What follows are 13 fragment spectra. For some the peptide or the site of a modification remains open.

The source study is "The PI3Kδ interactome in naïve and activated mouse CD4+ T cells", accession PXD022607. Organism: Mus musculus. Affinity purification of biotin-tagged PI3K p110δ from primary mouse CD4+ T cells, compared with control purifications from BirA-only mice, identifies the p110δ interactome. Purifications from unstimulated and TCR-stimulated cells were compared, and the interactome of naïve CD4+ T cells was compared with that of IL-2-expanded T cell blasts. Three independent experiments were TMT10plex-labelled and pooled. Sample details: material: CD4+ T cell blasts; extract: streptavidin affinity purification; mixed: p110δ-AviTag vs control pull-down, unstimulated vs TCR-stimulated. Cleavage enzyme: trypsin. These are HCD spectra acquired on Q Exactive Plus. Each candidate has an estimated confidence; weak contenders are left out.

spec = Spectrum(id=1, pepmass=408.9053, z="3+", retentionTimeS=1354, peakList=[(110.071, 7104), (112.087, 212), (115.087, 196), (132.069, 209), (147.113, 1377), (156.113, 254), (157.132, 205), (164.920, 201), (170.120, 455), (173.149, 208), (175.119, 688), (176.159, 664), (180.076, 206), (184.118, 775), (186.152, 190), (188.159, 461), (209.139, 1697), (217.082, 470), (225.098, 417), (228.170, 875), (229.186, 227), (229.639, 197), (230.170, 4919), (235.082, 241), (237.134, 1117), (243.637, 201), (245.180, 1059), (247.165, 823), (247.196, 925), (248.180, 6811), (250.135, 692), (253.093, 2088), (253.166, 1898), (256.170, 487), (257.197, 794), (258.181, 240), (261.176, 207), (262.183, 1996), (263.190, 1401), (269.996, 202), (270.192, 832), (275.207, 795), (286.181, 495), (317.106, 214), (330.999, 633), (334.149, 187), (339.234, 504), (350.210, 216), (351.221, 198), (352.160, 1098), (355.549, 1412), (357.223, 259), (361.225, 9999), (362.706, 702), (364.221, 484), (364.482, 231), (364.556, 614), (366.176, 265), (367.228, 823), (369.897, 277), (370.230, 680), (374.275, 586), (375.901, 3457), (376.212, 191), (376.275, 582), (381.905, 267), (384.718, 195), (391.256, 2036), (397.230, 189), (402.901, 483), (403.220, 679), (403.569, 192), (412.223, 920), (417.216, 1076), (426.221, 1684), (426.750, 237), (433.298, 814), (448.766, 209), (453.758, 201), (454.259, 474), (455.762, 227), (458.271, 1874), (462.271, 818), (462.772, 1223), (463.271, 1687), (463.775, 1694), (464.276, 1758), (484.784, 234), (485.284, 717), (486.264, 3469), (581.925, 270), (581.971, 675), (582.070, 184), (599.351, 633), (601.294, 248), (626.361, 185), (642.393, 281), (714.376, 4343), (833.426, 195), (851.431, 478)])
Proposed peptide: not identified

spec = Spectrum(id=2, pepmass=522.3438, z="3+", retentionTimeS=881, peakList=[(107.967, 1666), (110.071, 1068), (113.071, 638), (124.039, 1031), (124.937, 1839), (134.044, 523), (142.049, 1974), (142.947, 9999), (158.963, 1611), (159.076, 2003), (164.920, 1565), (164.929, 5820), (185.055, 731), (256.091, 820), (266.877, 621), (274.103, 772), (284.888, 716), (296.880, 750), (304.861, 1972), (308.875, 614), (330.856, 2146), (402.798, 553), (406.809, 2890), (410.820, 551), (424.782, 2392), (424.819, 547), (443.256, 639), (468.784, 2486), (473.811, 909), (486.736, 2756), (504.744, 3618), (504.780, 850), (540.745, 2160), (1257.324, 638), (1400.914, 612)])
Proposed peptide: unknown

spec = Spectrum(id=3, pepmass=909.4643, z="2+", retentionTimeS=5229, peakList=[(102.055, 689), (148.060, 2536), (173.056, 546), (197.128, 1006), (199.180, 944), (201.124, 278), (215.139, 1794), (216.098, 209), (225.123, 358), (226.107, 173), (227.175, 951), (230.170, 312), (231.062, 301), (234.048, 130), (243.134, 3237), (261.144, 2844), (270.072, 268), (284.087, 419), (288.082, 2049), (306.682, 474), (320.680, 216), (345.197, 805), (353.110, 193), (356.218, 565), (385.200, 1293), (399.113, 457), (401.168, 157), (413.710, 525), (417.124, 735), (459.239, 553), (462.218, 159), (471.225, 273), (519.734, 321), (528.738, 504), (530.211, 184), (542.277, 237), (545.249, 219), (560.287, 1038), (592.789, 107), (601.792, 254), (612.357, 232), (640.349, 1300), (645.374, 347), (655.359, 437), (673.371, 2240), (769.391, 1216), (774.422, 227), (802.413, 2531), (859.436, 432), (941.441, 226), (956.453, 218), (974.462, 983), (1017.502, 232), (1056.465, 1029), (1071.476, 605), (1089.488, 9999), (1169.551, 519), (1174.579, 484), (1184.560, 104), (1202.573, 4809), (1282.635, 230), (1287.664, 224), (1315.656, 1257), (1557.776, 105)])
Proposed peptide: none found

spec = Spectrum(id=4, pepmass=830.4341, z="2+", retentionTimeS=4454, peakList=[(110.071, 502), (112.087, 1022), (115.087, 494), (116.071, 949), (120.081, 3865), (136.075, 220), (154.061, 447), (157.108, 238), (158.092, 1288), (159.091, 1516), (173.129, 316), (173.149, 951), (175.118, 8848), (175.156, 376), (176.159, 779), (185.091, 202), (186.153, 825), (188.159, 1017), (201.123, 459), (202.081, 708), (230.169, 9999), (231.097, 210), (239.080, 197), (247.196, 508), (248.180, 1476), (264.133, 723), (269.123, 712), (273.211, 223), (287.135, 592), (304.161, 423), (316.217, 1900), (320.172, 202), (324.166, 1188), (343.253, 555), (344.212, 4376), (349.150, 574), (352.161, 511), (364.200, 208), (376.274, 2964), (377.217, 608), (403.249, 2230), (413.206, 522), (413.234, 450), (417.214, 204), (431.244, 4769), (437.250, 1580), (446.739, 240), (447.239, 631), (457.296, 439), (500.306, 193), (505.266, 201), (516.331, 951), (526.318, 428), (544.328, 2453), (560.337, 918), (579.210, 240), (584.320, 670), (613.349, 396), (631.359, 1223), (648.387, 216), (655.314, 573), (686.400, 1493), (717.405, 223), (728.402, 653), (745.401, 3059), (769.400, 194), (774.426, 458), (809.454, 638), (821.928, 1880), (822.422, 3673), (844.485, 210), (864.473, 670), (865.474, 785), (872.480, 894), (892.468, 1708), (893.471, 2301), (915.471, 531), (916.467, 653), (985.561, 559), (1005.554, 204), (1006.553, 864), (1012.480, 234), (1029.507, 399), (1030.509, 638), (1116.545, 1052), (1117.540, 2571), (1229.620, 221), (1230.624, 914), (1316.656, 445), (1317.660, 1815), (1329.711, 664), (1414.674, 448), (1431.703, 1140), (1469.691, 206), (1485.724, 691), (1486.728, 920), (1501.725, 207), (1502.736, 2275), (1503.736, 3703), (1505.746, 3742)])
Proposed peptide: unknown

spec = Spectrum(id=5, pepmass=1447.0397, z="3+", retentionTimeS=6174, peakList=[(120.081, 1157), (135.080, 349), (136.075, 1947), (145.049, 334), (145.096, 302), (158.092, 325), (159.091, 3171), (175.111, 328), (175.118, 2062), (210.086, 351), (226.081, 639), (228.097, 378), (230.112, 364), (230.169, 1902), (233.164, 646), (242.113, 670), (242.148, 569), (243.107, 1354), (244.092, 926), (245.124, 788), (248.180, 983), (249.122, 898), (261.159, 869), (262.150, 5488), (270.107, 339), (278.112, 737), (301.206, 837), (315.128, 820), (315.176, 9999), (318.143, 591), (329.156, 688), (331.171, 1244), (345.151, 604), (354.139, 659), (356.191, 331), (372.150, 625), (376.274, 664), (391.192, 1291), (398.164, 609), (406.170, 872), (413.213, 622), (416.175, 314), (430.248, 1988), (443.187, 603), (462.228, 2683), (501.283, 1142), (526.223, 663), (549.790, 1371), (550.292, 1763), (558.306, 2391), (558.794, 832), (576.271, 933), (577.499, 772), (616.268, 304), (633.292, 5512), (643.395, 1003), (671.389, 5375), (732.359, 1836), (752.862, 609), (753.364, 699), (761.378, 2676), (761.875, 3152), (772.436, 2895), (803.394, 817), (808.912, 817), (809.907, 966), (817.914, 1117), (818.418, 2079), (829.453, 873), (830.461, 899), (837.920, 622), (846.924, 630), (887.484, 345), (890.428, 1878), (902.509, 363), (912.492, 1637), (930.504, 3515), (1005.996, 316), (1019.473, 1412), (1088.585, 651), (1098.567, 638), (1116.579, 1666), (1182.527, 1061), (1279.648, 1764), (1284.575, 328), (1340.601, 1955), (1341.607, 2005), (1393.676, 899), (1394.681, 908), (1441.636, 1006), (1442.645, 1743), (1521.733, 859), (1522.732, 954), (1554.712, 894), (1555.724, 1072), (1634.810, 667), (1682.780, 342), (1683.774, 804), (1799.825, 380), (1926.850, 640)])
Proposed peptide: unidentified

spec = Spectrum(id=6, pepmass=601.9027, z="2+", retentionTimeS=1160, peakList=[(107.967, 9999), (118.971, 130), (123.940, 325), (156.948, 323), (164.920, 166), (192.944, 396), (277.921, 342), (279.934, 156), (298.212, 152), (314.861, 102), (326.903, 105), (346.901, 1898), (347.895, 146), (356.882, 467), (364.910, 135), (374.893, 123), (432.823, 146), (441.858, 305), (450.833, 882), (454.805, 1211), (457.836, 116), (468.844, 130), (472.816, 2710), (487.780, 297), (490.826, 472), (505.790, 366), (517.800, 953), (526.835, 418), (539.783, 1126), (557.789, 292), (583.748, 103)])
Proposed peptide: not identified

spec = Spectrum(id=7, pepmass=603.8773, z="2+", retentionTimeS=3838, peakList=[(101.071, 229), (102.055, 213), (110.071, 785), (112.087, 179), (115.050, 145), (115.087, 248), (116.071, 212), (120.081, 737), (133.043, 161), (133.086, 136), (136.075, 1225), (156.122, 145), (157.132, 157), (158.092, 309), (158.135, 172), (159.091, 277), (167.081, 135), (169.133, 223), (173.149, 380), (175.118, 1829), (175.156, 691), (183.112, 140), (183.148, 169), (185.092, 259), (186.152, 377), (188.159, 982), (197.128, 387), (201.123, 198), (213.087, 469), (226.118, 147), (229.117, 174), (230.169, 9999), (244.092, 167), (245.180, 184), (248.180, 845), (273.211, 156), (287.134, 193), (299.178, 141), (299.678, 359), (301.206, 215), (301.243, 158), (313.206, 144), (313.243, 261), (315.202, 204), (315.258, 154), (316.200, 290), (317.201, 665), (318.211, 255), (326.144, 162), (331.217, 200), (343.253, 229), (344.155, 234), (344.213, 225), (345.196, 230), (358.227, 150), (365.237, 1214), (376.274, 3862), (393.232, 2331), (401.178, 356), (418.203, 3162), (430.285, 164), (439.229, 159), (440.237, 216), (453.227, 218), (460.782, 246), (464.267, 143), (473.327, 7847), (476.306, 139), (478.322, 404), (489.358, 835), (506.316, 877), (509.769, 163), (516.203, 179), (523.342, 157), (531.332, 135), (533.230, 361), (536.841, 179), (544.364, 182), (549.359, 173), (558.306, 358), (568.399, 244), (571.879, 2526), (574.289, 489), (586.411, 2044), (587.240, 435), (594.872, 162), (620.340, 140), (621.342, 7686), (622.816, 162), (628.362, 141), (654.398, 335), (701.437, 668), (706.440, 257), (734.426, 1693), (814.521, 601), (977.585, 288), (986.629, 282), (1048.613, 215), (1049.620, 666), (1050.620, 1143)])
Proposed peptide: no peptide assigned

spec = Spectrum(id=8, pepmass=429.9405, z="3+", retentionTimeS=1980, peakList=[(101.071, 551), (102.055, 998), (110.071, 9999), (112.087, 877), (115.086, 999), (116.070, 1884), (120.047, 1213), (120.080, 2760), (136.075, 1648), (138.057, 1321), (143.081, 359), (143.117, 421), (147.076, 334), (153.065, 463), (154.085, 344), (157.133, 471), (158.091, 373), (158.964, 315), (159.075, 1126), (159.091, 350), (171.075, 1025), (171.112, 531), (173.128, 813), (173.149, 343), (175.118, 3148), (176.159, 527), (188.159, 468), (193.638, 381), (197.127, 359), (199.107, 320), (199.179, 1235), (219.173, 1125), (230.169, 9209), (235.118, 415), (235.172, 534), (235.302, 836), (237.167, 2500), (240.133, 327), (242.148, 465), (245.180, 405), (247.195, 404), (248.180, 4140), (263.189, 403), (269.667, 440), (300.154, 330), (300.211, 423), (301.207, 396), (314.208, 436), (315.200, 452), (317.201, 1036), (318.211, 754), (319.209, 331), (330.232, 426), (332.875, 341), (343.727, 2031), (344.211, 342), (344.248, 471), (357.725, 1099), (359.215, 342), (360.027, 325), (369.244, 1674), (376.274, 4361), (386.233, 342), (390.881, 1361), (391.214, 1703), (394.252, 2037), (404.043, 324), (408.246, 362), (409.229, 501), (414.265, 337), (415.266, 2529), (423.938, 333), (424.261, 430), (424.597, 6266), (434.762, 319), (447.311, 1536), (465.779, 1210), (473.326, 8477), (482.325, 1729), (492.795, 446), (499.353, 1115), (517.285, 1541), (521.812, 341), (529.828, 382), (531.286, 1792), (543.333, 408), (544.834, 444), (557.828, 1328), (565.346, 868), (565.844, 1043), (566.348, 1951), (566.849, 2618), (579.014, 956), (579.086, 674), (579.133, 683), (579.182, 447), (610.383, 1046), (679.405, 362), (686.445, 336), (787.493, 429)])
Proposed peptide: [TMT6plex]-RLQSTPK[TMT6plex]
ID confidence: 75%
Fragment assignments:
Imm-Q 101.071
Imm-R-NH3 112.087
b1++ 193.638
cleaved tag 230.169
y2++ 237.167
b3++ 314.208
b4++ 357.725
y1 376.274
y5-H2O++ 386.233
b5++ 408.246
precursor-H2O+++ 423.938
precursor-NH3+++ 424.261
y2 473.326
b2-NH3 482.325
b2 499.353
b3-NH3 610.383

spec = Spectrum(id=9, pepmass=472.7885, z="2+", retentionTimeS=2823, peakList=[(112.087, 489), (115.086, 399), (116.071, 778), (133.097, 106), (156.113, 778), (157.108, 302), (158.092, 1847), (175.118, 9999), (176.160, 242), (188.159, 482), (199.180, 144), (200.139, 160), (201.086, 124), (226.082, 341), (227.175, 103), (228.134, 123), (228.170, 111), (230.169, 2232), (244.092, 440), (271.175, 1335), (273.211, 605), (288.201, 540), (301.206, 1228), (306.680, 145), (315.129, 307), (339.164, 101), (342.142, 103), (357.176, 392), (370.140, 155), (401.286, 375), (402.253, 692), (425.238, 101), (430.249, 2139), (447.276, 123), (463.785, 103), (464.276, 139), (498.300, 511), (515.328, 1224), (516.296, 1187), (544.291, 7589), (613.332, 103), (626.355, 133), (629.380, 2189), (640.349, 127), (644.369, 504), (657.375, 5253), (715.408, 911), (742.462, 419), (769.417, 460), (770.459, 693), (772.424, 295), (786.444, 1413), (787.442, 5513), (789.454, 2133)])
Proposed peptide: [TMT6plex]-AAGDLLR
ID confidence: 25%
Fragment assignments:
Imm-R-NH3 112.087
y1-H2O 157.108
y1-NH3 158.092
y1 175.118
int. LL-CO 199.180
int. LL 227.175
cleaved tag 230.169
int. AGD 244.092
y2-NH3 271.175
a1 273.211
y2 288.201
b1 301.206
int. AGDL 357.176
y3 401.286
precursor-H2O++ 463.785
precursor-NH3++ 464.276
y4-H2O 498.300
a4 516.296
b4 544.291
y6-H2O 626.355
a5 629.380
y6 644.369
b5 657.375
a6 742.462
b6 770.459

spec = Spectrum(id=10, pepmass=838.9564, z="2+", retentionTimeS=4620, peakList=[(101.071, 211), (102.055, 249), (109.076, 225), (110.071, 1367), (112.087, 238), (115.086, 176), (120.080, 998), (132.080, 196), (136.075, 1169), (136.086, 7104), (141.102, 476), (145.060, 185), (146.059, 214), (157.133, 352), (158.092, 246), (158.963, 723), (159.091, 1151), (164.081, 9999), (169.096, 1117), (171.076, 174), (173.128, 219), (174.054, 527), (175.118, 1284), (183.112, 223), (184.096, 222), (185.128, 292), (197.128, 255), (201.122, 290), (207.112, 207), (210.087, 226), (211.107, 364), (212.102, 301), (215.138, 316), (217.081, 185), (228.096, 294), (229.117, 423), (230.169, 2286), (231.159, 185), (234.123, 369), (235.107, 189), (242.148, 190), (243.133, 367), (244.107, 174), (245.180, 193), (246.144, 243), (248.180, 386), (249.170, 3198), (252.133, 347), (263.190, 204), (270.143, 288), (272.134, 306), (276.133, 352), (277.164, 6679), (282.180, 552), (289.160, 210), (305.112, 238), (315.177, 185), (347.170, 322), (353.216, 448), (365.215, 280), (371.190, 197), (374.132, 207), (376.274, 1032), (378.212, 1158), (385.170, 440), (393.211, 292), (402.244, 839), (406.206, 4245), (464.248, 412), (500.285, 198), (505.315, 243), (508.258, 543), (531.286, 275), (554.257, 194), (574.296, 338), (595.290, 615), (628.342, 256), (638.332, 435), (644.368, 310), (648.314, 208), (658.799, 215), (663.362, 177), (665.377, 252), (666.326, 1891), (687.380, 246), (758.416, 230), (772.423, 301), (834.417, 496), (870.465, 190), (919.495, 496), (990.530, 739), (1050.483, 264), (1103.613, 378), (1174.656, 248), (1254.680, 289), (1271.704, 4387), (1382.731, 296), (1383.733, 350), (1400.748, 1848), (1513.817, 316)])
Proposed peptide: unidentified

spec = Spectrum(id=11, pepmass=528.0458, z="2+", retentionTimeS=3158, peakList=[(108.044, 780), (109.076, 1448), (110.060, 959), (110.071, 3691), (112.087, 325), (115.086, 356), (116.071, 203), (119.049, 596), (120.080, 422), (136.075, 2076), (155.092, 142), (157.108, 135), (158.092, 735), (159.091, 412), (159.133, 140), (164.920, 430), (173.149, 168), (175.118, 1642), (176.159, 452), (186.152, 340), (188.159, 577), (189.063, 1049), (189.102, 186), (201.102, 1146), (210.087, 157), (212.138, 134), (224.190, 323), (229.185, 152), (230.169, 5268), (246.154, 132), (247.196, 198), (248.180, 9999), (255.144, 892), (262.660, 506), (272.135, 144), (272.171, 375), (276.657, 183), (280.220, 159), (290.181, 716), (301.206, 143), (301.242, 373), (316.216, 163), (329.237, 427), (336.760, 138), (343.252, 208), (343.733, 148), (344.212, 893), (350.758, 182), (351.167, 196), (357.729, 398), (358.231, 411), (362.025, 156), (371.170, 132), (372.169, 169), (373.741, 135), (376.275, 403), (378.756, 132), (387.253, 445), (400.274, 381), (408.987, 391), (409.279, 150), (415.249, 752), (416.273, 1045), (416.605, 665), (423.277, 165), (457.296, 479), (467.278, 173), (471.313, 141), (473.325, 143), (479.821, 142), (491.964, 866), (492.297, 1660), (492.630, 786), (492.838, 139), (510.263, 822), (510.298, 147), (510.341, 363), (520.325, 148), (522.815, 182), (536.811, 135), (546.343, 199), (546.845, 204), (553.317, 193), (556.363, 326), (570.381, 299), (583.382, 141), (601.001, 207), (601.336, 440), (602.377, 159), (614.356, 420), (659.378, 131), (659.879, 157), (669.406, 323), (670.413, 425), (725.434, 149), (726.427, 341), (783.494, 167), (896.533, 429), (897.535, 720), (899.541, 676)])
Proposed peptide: no peptide assigned

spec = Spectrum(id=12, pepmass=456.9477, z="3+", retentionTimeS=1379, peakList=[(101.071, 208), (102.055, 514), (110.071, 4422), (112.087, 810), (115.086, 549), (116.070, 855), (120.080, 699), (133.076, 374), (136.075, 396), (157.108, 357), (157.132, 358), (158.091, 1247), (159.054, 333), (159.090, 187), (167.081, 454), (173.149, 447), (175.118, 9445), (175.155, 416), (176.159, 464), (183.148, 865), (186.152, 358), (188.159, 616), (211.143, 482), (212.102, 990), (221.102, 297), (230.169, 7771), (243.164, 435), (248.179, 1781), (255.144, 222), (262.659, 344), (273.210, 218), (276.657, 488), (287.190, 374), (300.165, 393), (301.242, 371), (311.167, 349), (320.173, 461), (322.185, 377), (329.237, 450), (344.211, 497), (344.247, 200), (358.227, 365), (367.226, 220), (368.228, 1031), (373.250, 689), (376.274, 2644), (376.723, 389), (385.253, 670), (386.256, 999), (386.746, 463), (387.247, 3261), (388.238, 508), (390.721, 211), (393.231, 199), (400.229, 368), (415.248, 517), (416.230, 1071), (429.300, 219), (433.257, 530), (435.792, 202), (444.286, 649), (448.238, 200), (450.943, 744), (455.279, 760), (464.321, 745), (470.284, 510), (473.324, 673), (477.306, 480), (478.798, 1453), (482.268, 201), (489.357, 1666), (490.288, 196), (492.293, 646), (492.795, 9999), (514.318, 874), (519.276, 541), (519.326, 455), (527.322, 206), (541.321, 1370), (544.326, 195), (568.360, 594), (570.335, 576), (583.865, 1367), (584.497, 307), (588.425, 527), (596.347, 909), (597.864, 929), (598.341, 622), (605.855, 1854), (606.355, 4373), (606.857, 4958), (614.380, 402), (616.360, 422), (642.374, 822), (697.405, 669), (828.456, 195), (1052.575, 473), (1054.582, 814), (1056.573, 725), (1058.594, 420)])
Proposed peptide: [TMT6plex]-GEK[TMT6plex]PNPLR
ID confidence: 75%
Fragment assignments:
Imm-E 102.055
Imm-R-NH3 112.087
y1-H2O 157.108
y1-NH3 158.091
y1 175.118
cleaved tag 230.169
b1 287.190
y3-NH3 368.228
y3 385.253
b3++ 387.247
a2 388.238
b2 416.230
precursor-H2O+++ 450.943
y6++ 477.306
y4-NH3 482.268
b5++ 492.795
b6++ 541.321
y5 596.347
b7++ 597.864

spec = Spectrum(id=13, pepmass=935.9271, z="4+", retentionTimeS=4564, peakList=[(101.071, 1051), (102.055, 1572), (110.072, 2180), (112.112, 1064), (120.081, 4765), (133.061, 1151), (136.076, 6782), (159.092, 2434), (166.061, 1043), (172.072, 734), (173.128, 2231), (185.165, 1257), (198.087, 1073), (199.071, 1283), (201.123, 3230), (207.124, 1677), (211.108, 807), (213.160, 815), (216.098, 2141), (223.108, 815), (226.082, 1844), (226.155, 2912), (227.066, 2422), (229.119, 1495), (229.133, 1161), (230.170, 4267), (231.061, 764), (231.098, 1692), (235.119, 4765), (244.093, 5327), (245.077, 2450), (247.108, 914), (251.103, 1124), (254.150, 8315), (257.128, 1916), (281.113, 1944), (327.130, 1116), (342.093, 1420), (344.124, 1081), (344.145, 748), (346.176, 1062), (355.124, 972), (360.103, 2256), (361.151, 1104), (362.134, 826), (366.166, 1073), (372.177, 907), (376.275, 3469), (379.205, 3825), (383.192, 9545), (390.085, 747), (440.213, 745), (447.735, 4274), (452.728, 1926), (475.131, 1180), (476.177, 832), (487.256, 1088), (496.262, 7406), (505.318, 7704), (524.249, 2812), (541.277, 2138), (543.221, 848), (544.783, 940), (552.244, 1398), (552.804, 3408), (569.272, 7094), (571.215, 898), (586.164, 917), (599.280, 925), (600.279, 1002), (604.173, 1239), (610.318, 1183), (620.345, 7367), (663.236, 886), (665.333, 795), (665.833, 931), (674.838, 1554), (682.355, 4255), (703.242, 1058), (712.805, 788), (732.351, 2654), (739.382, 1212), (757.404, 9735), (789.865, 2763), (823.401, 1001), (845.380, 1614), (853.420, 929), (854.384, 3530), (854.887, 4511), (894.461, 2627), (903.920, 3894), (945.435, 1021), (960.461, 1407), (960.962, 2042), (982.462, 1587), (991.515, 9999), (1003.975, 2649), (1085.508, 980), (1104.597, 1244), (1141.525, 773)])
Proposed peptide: no peptide assigned